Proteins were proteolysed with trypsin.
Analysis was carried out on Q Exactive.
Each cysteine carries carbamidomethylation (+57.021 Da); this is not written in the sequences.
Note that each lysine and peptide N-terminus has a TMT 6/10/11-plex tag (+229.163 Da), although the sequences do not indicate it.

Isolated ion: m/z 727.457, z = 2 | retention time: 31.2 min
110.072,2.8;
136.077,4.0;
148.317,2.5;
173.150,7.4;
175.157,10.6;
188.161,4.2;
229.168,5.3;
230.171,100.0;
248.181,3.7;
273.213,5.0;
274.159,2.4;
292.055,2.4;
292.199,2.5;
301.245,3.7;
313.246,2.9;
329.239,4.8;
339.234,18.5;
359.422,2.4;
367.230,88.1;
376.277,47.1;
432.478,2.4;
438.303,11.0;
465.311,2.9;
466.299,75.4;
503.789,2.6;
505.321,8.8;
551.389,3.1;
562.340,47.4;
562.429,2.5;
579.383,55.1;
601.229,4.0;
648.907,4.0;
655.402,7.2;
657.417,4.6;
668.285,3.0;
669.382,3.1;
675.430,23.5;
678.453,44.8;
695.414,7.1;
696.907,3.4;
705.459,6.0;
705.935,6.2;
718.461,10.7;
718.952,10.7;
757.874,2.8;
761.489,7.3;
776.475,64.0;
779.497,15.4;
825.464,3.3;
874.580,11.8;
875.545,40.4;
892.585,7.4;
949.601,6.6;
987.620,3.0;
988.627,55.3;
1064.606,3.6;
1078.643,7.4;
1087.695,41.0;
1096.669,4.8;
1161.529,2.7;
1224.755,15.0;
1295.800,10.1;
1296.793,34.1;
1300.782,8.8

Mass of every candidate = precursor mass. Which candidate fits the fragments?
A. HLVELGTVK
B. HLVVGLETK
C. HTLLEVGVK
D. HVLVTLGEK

Option: D; peptide: HVLVTLGEK. Tally of matched b and y ions: 6 for A, 8 for B, 4 for C and 16 for D.

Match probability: 99%
Identified fragments: imm. H (110.072) | tag ion (230.171) | a1 (339.234) | b1 (367.230) | y1 (376.277) | a2 (438.303) | b2 (466.299) | y2 (505.321) | a3 (551.389) | y3 (562.340) | b3 (579.383) | y4-H2O (657.417) | y4 (675.430) | b4 (678.453) | precursor-H2O++ (718.461) | precursor-NH3++ (718.952) | b5-H2O (761.489) | y5 (776.475) | b5 (779.497) | b6-H2O (874.580) | y6 (875.545) | b6 (892.585) | b7 (949.601) | y7 (988.627) | b8 (1078.643) | y8 (1087.695)